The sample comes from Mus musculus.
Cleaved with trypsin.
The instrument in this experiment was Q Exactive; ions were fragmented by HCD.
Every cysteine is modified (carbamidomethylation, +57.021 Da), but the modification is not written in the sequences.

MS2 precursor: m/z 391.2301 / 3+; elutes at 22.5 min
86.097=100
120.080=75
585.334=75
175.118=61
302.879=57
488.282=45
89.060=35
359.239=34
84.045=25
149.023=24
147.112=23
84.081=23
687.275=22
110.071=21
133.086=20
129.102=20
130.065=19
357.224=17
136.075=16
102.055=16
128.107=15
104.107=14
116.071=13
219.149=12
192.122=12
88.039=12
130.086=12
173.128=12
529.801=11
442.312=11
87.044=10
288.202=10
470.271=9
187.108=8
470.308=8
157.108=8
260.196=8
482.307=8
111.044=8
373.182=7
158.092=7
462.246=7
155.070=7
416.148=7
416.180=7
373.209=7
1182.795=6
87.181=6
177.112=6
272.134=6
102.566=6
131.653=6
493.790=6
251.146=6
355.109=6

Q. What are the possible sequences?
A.
1. RLSLDVEALR: confident, 99%

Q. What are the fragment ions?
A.
175.118 y1
288.202 y2
359.239 y3
488.282 y4
357.224 b3
470.308 b4
585.334 b5
157.108 y1-18
158.092 y1-17
470.271 y4-18
442.312 a4
84.045 immonium E-18
86.097 immonium L/I
88.039 immonium D
102.055 immonium E

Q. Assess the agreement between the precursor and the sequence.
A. Compared with the calculated m/z (391.2313), the error amounts to -3.1 ppm.